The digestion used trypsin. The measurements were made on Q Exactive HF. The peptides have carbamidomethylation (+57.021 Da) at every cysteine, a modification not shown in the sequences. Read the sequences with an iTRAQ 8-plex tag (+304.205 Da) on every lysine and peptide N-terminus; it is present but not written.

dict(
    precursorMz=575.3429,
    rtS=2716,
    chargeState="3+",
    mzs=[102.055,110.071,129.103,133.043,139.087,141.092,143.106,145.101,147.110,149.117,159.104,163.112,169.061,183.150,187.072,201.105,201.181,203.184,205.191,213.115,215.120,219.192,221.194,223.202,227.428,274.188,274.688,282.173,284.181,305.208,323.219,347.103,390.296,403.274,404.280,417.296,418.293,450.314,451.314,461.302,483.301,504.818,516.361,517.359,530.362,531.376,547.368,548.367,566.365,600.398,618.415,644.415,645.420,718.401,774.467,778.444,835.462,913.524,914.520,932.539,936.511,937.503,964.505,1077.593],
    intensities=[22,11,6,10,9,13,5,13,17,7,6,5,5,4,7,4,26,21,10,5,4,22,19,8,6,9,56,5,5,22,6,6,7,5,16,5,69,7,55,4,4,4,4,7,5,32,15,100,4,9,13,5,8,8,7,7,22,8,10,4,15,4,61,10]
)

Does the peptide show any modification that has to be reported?
No, none.

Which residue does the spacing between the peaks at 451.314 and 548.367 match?
The gap comes to 97.053. The residue that fits is proline (P), residue mass 97.053.

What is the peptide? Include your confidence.
ILSCGELVPK
Posterior probability: 99%
Other contenders: none

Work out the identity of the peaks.
y1 +K 451.314; y2 +P 548.367; y2^2+ 274.688; b1 +I 418.293; b2 +L 531.376; b3 +S 618.415; b4 +C 778.444; b5 +G 835.462; b6 +E 964.505; b7 +L 1077.593; y2-H2O 530.362; b3-H2O 600.398; a1 390.296; a6 936.511; internal-GE-H2O 169.061; internal-GE 187.072; internal-CGE 347.103; immonium E 102.055; immonium C(cam) 133.043